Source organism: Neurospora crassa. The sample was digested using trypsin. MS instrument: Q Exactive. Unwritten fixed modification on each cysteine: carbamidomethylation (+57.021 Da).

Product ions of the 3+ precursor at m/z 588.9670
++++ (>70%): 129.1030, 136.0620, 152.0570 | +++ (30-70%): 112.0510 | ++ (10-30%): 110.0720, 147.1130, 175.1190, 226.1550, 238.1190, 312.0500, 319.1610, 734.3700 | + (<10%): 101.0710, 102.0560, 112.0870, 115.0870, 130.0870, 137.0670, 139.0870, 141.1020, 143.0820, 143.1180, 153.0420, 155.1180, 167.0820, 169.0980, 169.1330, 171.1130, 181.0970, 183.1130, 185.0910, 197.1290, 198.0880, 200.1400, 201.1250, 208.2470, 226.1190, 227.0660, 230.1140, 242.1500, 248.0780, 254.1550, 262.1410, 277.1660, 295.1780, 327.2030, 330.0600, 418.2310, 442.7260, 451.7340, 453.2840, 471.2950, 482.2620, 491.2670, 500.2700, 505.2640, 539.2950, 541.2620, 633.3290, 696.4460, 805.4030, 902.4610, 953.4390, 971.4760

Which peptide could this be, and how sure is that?
KAAVTPKS(+79.97)PATQSVGDK (very strong)

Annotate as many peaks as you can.
147.1130: y1; 262.1410: y2; 319.1610: y3; 418.2310: y4; 505.2640: y5; 633.3290: y6; 734.3700: y7; 805.4030: y8; 902.4610: y9; 451.7340: y9++; 200.1400: b2; 471.2950: b5; 696.4460: b7; 129.1030: y1-H2O; 130.0870: y1-NH3; 442.7260: y9-H2O++; 971.4760: y10-H3PO4; 183.1130: b2-NH3; 453.2840: b5-H2O; 101.0710: Q immonium

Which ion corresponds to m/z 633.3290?
m/z: 633.3290 | Ion: y6 | Description: the last 6 residues (QSVGDK), charge 1+

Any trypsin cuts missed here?
The enzyme failed to cut after K1 and K7, giving a count of 2.

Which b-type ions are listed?
b2, b5 and b7.